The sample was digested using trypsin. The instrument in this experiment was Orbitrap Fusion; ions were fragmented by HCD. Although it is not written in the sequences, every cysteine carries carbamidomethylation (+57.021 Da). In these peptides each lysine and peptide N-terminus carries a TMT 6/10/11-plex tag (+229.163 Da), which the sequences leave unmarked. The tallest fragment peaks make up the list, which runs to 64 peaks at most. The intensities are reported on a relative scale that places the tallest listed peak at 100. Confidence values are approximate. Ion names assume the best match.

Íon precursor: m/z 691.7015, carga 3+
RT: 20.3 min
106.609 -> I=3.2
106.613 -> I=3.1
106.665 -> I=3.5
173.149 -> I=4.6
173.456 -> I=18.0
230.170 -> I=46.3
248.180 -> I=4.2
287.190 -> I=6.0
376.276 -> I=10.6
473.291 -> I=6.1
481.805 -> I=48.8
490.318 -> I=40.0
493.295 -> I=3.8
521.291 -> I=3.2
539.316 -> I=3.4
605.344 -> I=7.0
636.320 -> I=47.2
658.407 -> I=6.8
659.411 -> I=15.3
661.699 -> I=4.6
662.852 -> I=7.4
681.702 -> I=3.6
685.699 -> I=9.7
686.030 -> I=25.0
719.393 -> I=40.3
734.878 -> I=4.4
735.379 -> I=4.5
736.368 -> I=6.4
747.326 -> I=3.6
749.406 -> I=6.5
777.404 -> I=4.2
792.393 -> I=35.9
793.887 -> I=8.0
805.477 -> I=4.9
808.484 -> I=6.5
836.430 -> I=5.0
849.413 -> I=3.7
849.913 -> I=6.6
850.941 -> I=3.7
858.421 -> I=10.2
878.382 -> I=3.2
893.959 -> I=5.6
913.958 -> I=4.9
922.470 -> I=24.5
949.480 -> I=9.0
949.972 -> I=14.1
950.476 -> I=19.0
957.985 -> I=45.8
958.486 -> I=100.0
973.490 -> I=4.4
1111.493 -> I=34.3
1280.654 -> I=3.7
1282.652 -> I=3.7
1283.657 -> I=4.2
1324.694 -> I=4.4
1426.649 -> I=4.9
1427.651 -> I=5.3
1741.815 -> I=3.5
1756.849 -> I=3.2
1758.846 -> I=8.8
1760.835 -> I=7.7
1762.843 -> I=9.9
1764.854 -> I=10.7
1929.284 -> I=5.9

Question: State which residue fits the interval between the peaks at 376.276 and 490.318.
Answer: With a residue mass of 114.043, asparagine (N) matches the gap of 114.042.

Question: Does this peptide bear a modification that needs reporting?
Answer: No, nothing to report.

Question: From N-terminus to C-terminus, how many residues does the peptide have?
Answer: Its length is 12 residues.

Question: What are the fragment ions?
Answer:
ion	m/z
intact tag	230.17
b1	287.19
y1	376.28
y2-NH3	473.29
y4(2+)	481.81
y2	490.32
a3	493.30
b3	521.29
y5(2+)	539.32
y3	605.34
b4	636.32
y7(2+)	662.85
prec-H2O(3+)	685.70
prec-NH3(3+)	686.03
y8(2+)	719.39
b9(2+)	734.88
b9(2+) M+1	735.38
b5	749.41
b10(2+)	792.39
b6	836.43
b11(2+)	849.41
b11(2+) M+1	849.91
y11(2+)	893.96
b8	1111.49
y7	1324.69

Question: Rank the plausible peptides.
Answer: GSFDISCDKDNK (confidence 99%)

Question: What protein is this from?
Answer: Cathelicidin antimicrobial peptide (CAMP, P49913), residues 119 to 130.

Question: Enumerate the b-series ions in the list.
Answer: b1, b3, b4, b5, b6, b8, b9, b10 and b11.

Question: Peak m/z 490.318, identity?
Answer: The identity of the m/z 490.318 peak is y2: the last 2 residues (NK), charge 1+.

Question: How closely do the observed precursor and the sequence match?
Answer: The m/z calculates to 691.7012, so the error is +0.5 ppm.